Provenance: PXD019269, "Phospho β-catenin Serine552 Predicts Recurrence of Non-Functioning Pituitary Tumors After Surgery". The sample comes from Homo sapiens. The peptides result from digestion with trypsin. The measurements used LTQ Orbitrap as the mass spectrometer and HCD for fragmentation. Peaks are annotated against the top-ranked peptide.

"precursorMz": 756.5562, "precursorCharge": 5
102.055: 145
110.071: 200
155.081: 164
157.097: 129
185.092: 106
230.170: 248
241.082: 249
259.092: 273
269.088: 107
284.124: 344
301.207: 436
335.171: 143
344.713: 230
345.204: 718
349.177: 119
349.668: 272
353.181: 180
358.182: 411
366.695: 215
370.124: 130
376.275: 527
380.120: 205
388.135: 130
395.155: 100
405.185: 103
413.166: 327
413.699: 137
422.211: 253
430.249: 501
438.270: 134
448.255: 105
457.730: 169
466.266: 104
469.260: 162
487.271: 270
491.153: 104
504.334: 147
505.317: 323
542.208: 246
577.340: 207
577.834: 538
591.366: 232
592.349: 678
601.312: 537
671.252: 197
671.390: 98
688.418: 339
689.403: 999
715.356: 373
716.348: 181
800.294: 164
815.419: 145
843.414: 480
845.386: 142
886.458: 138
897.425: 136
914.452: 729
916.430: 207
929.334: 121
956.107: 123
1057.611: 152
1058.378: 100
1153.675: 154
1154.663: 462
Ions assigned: 376.275 (y1 +K[TMT6plex]) | 505.317 (y2 +Q[Deamidated]) | 592.349 (y3 +S) | 689.403 (y4 +P) | 345.204 (y4 2+) | 1057.611 (y8) | 1154.663 (y9 +P) | 577.834 (y9 2+) | 301.207 (b1 +[TMT6plex]-A) | 430.249 (b2 +E) | 487.271 (b3 +G) | 601.312 (b4 +N) | 715.356 (b5 +N) | 843.414 (b6 +Q) | 914.452 (b7 +A) | 671.390 (y4-H2O) | 469.260 (b3-H2O) | 897.425 (b7-NH3) | 815.419 (a6) | 886.458 (a7) | 155.081 (PG internal) | 157.097 (PS-CO internal) | 185.092 (PS internal) | 241.082 (EE-H2O internal) | 259.092 (EE internal) | 284.124 (PGE internal) | 353.181 (PPAS internal) | 370.124 (EEE-H2O internal) | 388.135 (EEE internal) | 413.166 (PGEE internal) | 466.266 (PPASL internal) | 542.208 (PGEEE internal) | 671.252 (PGEEEE internal) | 102.055 (imm. E) | 110.071 (imm. H) | 230.170 (intact tag)
Peptide call: [TMT6plex]-AEGNNQAPGEEEEEEEEATNTHPPASLPSQ[Deamidated]K[TMT6plex] [85%]
Modifications: a TMT 6/10/11-plex tag on the N-terminus, deamidation on Q30 and a TMT 6/10/11-plex tag on K31
Precursor mass error: -1.3 ppm
Share of listed intensity explained: 70%
Backbone bonds with an ion: 13 of 30
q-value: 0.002
Protein's organism: Homo sapiens